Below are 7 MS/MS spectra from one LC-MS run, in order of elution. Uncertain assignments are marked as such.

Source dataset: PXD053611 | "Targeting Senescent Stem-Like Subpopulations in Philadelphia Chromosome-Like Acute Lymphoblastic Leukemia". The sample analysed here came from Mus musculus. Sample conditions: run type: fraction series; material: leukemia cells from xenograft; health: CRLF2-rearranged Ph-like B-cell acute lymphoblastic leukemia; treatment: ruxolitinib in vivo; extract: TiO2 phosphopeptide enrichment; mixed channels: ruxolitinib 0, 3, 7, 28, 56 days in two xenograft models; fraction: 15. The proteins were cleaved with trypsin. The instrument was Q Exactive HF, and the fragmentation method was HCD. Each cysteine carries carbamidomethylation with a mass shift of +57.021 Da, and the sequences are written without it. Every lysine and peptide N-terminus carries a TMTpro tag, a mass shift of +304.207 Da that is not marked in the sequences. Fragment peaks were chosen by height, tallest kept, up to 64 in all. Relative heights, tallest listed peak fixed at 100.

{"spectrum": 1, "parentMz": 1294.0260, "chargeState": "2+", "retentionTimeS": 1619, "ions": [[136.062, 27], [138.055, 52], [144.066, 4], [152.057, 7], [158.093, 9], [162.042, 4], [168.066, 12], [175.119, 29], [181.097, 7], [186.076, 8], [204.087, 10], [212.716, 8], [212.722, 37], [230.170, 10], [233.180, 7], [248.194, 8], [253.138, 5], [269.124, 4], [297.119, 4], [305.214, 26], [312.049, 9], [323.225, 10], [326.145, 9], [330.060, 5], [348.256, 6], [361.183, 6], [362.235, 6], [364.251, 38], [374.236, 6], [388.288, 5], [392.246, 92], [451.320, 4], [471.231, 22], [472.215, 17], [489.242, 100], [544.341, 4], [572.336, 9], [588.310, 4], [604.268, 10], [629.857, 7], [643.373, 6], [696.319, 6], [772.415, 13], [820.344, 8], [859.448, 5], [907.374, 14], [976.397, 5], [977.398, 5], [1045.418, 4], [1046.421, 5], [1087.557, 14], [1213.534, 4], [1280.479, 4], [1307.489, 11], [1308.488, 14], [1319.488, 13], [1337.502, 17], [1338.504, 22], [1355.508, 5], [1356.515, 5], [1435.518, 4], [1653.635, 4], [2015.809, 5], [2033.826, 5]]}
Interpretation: SPM[+15.9949]AESLDGGCSS[+79.9663]SSEDQGER at M+1 (prob. 55%); alternatively S[+79.9663]PM[+15.9949]AESLDGGCSSSSEDQGER at M+1 (prob. 15%); alternatively SPM[+15.9949]AES[+79.9663]LDGGCSSSSEDQGER at M+1 (prob. 10%); alternatively SPM[+15.9949]AESLDGGCS[+79.9663]SSSEDQGER at M+1 (prob. 5%)
Assignments for the leading candidate:
m/z 158.093: y_1-NH3
m/z 175.119: y_1
m/z 305.214: cleaved tag
m/z 361.183: y_3
m/z 364.251: a_1
m/z 392.246: b_1
m/z 471.231: y_4-H2O
m/z 472.215: y_4-NH3
m/z 489.242: y_4
m/z 572.336: b_3-CH4SO
m/z 604.268: y_5
m/z 643.373: b_4-CH4SO
m/z 772.415: b_5-CH4SO
m/z 820.344: y_7
m/z 859.448: b_6-CH4SO
m/z 907.374: y_8
m/z 976.397: y_9-H3PO4
m/z 977.398: y_9-H3PO4 13C
m/z 1087.557: b_8-CH4SO
m/z 1280.479: y_12-H3PO4
m/z 1337.502: y_13-H3PO4
m/z 1338.504: y_13-H3PO4 13C

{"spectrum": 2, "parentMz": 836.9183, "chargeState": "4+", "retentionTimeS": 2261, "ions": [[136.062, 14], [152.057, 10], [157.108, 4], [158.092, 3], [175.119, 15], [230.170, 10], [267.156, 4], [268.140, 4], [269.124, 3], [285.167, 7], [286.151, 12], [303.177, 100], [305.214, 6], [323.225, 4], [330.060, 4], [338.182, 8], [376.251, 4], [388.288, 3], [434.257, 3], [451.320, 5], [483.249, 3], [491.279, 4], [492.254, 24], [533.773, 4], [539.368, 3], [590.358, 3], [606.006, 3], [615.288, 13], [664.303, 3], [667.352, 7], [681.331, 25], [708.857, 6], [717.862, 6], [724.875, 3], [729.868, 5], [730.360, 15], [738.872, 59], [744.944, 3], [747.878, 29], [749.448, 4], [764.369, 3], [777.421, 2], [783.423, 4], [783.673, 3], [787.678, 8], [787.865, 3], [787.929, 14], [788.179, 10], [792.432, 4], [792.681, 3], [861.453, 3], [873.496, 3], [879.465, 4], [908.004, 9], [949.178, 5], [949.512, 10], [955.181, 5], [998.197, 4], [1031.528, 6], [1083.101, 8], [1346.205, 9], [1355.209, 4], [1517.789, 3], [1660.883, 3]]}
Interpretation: ERPQSPGKQES[+79.9663]PGIT[+79.9663]PPRTNDQR at M+1 (prob. 65%); alternatively ERPQSPGKQES[+79.9663]PGITPPRT[+79.9663]NDQR at M+1 (prob. 20%); alternatively none of these (prob. 15%)
Assignments for the leading candidate:
m/z 157.108: y_1-H2O
m/z 158.092: y_1-NH3
m/z 175.119: y_1
m/z 285.167: y_2-H2O
m/z 286.151: y_2-NH3
m/z 303.177: y_2
m/z 305.214: cleaved tag
m/z 434.257: b_1
m/z 483.249: y_8-H2O^2
m/z 491.279: b_6-H2O^2
m/z 492.254: y_8^2
m/z 533.773: y_9-H3PO4^2
m/z 590.358: b_2
m/z 615.288: y_5-H2O
m/z 667.352: y_12-H3PO4^2
m/z 681.331: int(PPRTND)
m/z 744.944: b_8^2
m/z 873.496: b_10^2
m/z 908.004: b_11-H3PO4^2

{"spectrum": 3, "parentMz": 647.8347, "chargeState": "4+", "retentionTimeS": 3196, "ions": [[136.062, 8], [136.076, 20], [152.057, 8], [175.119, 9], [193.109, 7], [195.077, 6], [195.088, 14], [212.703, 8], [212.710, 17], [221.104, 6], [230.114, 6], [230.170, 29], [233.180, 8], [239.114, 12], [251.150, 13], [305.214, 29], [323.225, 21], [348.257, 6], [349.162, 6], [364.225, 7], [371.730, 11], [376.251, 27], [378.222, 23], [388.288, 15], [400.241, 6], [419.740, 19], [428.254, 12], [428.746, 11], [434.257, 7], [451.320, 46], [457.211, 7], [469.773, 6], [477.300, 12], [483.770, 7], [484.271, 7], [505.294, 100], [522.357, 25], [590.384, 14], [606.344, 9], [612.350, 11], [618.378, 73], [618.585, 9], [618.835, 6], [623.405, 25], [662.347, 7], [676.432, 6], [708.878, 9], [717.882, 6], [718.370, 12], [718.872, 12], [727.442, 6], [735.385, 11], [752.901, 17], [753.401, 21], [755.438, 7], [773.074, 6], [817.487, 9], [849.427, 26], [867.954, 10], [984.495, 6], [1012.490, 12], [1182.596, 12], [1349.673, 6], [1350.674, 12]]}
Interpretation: AEIHT[+79.9663]QPSDKERLTSDA at M+2 (prob. 65%); alternatively AEIHTQPS[+79.9663]DKERLTSDA at M+2 (prob. 35%)
Assignments for the leading candidate:
m/z 305.214: cleaved tag
m/z 348.257: a_1
m/z 376.251: b_1
m/z 378.222: b_4^2
m/z 419.740: b_5-H3PO4^2
m/z 477.300: a_2
m/z 483.770: b_6-H3PO4^2
m/z 484.271: b_6-H3PO4^2 13C
m/z 505.294: b_2
m/z 590.384: a_3
m/z 612.350: y_8^2
m/z 618.378: b_3
m/z 662.347: y_6
m/z 727.442: a_4
m/z 752.901: y_11-H2O^2
m/z 753.401: y_11-H2O^2 13C
m/z 755.438: b_4

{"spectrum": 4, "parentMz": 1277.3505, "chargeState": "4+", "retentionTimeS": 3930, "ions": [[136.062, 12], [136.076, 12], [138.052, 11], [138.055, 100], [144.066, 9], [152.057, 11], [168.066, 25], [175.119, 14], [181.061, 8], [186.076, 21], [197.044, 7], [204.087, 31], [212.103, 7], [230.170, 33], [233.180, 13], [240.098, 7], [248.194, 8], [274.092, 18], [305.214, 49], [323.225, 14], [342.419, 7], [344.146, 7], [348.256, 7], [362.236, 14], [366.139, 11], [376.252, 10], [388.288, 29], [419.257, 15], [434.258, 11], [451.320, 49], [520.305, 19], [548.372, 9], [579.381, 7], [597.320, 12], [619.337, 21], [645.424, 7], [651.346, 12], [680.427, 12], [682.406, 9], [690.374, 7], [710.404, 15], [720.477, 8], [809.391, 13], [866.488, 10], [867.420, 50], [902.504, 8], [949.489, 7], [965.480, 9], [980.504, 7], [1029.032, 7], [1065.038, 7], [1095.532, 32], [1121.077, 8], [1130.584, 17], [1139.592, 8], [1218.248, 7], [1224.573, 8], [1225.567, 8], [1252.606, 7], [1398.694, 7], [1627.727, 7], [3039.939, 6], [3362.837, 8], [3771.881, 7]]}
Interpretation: GGTMTDLDEQDDESM[+15.9949]ETTGKDEDENS[+79.9663]TGNKGEQTK at M+1 (prob. 25%); alternatively GGTMTDLDEQDDES[+79.9663]M[+15.9949]ETTGKDEDENSTGNKGEQTK at M+1 (prob. 20%); alternatively GGTMTDLDEQDDESM[+15.9949]ETTGKDEDENST[+79.9663]GNKGEQTK at M+1 (prob. 15%); alternatively GGTMTDLDEQDDESM[+15.9949]ET[+79.9663]TGKDEDENSTGNKGEQTK at M+1 (prob. 10%); alternatively none of these (prob. 30%)
Assignments for the leading candidate:
m/z 305.214: cleaved tag
m/z 344.146: int(DLD)
m/z 362.236: b_1
m/z 419.257: b_2
m/z 451.320: y_1
m/z 520.305: b_3
m/z 651.346: b_4
m/z 680.427: y_3
m/z 866.488: y_5
m/z 867.420: b_6
m/z 980.504: b_7
m/z 1095.532: b_8
m/z 1224.573: b_9
m/z 1225.567: b_9 13C
m/z 1252.606: p-H3PO4^4

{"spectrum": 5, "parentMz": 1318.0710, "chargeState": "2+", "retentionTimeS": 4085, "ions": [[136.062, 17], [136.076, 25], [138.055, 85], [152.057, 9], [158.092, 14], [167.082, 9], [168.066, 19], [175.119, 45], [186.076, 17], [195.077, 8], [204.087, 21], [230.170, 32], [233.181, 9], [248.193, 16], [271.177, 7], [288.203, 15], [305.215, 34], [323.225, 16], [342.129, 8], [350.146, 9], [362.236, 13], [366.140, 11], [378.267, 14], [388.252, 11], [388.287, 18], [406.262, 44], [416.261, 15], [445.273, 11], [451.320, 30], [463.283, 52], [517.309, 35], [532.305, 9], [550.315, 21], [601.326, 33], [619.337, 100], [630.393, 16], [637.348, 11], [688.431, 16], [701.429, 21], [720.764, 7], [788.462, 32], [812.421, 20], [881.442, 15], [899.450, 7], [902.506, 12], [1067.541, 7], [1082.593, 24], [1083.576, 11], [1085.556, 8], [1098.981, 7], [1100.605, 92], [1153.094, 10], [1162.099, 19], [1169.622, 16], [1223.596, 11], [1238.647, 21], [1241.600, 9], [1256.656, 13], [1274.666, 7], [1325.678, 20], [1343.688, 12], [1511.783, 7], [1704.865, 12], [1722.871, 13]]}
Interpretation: TGSS[+79.9663]PNS[+79.9663]VSSS[+79.9663]PTNSAITQLR (prob. 70%); alternatively TGSSPNS[+79.9663]VS[+79.9663]SS[+79.9663]PTNSAITQLR (prob. 10%); alternatively TGSS[+79.9663]PNSVS[+79.9663]SS[+79.9663]PTNSAITQLR (prob. 5%); alternatively none of these (prob. 15%)
Assignments for the leading candidate:
m/z 158.092: y_1-NH3
m/z 175.119: y_1
m/z 271.177: y_2-NH3
m/z 288.203: y_2
m/z 305.215: cleaved tag
m/z 378.267: a_1
m/z 406.262: b_1
m/z 416.261: y_3
m/z 445.273: b_2-H2O
m/z 463.283: b_2
m/z 517.309: y_4
m/z 532.305: b_3-H2O
m/z 550.315: b_3
m/z 619.337: b_4-H3PO4
m/z 630.393: y_5
m/z 701.429: y_6
m/z 788.462: y_7
m/z 902.506: y_8
m/z 1082.593: y_10-H2O
m/z 1083.576: y_10-NH3
m/z 1100.605: y_10
m/z 1169.622: y_11-H3PO4
m/z 1256.656: y_12-H3PO4
m/z 1343.688: y_13-H3PO4

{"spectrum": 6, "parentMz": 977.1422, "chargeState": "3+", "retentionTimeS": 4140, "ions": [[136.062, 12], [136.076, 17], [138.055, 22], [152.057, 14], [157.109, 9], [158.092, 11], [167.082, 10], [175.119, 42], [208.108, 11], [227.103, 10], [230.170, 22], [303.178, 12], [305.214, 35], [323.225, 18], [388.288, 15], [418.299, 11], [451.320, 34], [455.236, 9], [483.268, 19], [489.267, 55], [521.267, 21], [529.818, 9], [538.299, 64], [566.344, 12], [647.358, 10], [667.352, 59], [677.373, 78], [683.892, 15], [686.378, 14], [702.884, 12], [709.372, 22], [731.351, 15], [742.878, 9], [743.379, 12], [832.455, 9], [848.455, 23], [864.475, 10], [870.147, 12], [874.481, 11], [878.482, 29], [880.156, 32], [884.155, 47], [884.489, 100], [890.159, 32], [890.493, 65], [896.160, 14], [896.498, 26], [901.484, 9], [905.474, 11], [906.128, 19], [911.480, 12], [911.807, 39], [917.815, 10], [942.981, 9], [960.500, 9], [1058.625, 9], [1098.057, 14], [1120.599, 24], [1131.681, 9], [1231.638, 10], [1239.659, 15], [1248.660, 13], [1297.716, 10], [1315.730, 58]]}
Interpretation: LRELAGNTSS[+79.9663]PPLS[+79.9663]PGRPSPM[+15.9949]QR at M+1 (prob. 75%); alternatively LRELAGNT[+79.9663]SSPPLS[+79.9663]PGRPSPM[+15.9949]QR at M+1 (prob. 5%); alternatively none of these (prob. 20%)
Assignments for the leading candidate:
m/z 157.109: y_1-H2O
m/z 158.092: y_1-NH3
m/z 175.119: y_1
m/z 303.178: y_2
m/z 305.214: cleaved tag
m/z 418.299: b_1
m/z 483.268: y_4-CH4SO
m/z 489.267: y_9-CH4SO^2
m/z 521.267: y_9^2
m/z 529.818: b_7^2
m/z 667.352: y_6-CH4SO
m/z 709.372: y_13-H3PO4^2
m/z 731.351: y_6
m/z 1058.625: b_7
m/z 1315.730: b_10-H3PO4

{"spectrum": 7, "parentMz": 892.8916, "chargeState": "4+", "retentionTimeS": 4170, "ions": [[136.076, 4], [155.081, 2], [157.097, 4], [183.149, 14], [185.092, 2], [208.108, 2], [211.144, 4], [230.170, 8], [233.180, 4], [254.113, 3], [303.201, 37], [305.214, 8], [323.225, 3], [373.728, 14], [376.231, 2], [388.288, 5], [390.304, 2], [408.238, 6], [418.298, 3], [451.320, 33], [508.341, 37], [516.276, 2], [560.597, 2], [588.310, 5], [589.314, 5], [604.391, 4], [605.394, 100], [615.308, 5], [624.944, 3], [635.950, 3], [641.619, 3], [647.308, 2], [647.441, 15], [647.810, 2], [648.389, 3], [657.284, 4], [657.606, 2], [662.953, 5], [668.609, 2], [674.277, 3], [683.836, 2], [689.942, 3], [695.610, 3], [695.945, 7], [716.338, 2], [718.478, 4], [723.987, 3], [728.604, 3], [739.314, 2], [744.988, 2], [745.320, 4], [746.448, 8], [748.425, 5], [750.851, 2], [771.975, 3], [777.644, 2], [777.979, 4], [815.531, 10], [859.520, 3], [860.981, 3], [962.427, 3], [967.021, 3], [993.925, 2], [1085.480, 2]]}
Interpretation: GRLDS[+79.9663]SEMDHSENEDYTM[+15.9949]SS[+79.9663]PLPGK at M+2 (prob. 35%); alternatively GRLDS[+79.9663]SEMDHS[+79.9663]ENEDYTM[+15.9949]SSPLPGK at M+2 (prob. 15%); alternatively GRLDS[+79.9663]SEMDHSENEDYTM[+15.9949]S[+79.9663]SPLPGK at M+2 (prob. 10%); alternatively GRLDS[+79.9663]SEMDHSENEDYT[+79.9663]M[+15.9949]SSPLPGK at M+2 (prob. 5%); alternatively none of these (prob. 35%)
Assignments for the leading candidate:
m/z 136.076: imm Y
m/z 155.081: int(PG)
m/z 183.149: int(PL-CO)
m/z 211.144: int(PL)
m/z 303.201: y_3^2
m/z 305.214: cleaved tag
m/z 373.728: b_4^2
m/z 408.238: b_5-H3PO4^2
m/z 451.320: y_1
m/z 508.341: y_2
m/z 516.276: b_7-H3PO4^2
m/z 605.394: y_3
m/z 718.478: y_4
m/z 746.448: b_4
m/z 815.531: y_5